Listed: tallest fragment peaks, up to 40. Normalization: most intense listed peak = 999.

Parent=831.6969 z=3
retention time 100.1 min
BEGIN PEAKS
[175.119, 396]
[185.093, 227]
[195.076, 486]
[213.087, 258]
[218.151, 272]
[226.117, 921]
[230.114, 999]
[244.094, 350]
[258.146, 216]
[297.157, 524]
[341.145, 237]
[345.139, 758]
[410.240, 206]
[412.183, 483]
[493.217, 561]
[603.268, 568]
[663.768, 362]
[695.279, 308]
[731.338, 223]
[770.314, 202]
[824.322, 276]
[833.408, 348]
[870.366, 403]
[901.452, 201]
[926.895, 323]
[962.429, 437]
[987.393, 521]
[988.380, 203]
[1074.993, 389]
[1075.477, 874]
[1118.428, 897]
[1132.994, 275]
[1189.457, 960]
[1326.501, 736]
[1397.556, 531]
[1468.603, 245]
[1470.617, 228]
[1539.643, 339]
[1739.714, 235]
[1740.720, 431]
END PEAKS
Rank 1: TQDPQALAEAAAHAMYESDAC[Carbamidomethyl]SR
Confidence: high
Error: -0.3 ppm
Matched intensity: 76%
Source protein: Phenylacetate pathway hotdog-fold thioesterase (paaI, Q1LIJ0)
Organism: Cupriavidus metallidurans
Neutral mass: 2492.069 Da
Stretches of unproven order: T1-Q2, P4-Q5, A8-E9, S18-D19, A20-S22
Annotated peaks:
- y1, 175.119
- b2-NH3, 213.087
- int(PQ), 226.117
- b2, 230.114
- int(QD), 244.094
- int(PQA), 297.157
- int(QDP), 341.145
- b3, 345.139
- int(PQAL), 410.240
- int(DPQA), 412.183
- y4, 493.217
- y11^2, 663.768
- y6, 695.279
- y14^2, 770.314
- y7, 824.322
- y16^2, 870.366
- y17^2, 926.895
- y18^2, 962.429
- y8, 987.393
- y20^2, 1074.993
- y9, 1118.428
- y10, 1189.457
- y11, 1326.501
- y12, 1397.556
- y13, 1468.603
- y14, 1539.643
- y16, 1739.714
- y16+i, 1740.720

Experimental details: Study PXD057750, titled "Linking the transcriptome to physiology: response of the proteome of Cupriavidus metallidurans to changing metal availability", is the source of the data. The sample derives from Cupriavidus metallidurans CH34. Conditions of this sample: medium: Tris-buffered mineral salt medium with sodium gluconate. The peptides come from proteins digested with trypsin. These are HCD spectra acquired on Orbitrap Exploris 480.